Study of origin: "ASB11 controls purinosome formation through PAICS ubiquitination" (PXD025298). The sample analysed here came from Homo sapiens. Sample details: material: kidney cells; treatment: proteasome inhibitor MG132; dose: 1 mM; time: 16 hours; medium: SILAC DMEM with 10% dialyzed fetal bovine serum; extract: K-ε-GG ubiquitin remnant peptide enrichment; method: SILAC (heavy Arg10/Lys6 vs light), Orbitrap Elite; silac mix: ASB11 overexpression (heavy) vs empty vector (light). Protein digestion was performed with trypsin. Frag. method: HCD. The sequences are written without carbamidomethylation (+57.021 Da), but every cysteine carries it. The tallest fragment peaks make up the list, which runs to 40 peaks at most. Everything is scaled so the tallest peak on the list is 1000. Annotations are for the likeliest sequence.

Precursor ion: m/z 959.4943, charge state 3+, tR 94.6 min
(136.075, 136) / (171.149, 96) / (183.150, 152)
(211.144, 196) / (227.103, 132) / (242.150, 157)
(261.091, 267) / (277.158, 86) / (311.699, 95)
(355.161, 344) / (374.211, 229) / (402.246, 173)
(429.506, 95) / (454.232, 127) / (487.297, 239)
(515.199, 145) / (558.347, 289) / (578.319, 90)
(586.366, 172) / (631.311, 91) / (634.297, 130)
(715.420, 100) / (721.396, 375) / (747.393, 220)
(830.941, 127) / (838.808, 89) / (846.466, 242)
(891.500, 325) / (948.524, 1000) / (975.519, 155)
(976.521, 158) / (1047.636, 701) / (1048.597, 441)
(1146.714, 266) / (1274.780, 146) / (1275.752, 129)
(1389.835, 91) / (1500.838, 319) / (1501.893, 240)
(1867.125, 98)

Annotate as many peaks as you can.
402.246 -> y3+ +LNR | 558.347 -> y5+ +GV | 721.396 -> y6+ +Y | 891.500 -> y8+ +GI | 948.524 -> y9+ +G | 1047.636 -> y10+ +V | 1146.714 -> y11+ +V | 1274.780 -> y12+ +Q | 1500.838 -> y14+ +PE | 830.941 -> y15++ +C | 261.091 -> b2+ +ME | 634.297 -> b5+ +PIY | 747.393 -> b6+ +L | 846.466 -> b7+ +V | 975.519 -> b8+ +E | 183.150 -> int. PI-CO | 211.144 -> int. PI | 227.103 -> int. EP | 242.150 -> int. IQ | 277.158 -> int. IY | 355.161 -> int. PEQ | 374.211 -> int. PIY | 454.232 -> int. PEQV | 487.297 -> int. PIYL | 515.199 -> int. QCPE | 586.366 -> int. PIYLV | 715.420 -> int. PIYLVE | 136.075 -> immonium Y | 976.521 -> b8+ M+1

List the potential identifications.
MEPIYLVEIQCPEQVVGGIYGVLNR
Conf.: 0.99
Close rivals: none

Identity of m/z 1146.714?
The m/z 1146.714 peak is y11+, meaning the last 11 residues (VVGGIYGVLNR), charge 1+.